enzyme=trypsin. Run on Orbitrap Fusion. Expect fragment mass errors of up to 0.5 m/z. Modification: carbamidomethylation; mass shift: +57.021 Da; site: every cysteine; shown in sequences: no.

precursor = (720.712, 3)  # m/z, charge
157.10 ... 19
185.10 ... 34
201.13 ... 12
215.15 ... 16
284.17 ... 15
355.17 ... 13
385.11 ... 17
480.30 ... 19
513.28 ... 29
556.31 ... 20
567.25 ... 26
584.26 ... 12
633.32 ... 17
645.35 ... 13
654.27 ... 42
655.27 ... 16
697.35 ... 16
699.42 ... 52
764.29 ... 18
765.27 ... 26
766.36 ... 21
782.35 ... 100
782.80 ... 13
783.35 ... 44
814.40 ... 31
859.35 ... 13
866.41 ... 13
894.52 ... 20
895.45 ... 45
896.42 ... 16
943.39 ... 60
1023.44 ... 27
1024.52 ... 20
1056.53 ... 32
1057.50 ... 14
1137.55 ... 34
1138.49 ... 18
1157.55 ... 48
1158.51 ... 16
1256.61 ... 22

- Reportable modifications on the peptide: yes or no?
  No reportable modification.

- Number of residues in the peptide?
  Its length is 19 residues.

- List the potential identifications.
  ANTIRPLQENQIQSSYAAR
Confidence in the match: 0.99

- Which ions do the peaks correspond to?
  - 157.10: y1-H2O
- 284.17: y5 2+
- 480.30: y4
- 556.31: b5
- 567.25: y5
- 633.32: b11 2+
- 654.27: y6
- 655.27: y6 iso1
- 697.35: y18 3+
- 764.29: y7-H2O
- 765.27: y7-NH3
- 782.35: y7
- 894.52: b8
- 895.45: y8
- 896.42: y8 iso1
- 1023.44: y9 or b9
- 1137.55: y10 or b10